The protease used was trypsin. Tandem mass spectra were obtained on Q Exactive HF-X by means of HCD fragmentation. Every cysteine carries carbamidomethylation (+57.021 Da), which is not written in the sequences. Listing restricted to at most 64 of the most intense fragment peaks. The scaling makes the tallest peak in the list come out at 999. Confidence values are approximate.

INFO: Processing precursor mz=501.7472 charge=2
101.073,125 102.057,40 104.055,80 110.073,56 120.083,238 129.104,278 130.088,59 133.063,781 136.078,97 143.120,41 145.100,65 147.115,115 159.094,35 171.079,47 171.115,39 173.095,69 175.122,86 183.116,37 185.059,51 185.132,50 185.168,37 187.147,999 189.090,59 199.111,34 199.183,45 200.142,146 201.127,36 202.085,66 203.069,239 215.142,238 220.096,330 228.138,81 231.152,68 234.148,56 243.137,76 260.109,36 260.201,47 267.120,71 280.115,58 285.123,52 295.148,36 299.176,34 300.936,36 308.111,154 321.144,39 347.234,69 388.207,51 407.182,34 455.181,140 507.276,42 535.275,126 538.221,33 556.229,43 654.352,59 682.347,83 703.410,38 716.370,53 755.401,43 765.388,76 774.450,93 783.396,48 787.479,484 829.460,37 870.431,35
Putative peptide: KVCFFTSN
Confidence: 98%
Modifications: only the fixed ones
Molecular formula: C45H67N11O13S
Calculated monoisotopic mass: 1001.4641 Da
Mass error: +15.7 ppm
Backbone bonds with an ion: 5 of 7
Organism: Brochothrix thermosphacta
Observed mass: 1001.480 Da
Cleavage: one end was not made by the enzyme
Peaks accounted for: 133.063 = y1, 220.096 = y2, 321.144 = y3, 388.207 = b3, 535.275 = b4, 682.347 = b5, 783.396 = b6, 870.431 = b7, 202.085 = y2-H2O, 203.069 = y2-NH3, 765.388 = b6-H2O, 654.352 = a5, 755.401 = a6, 407.182 = internal VCF, 455.181 = internal CFF, 556.229 = internal CFFT, 120.083 = imm F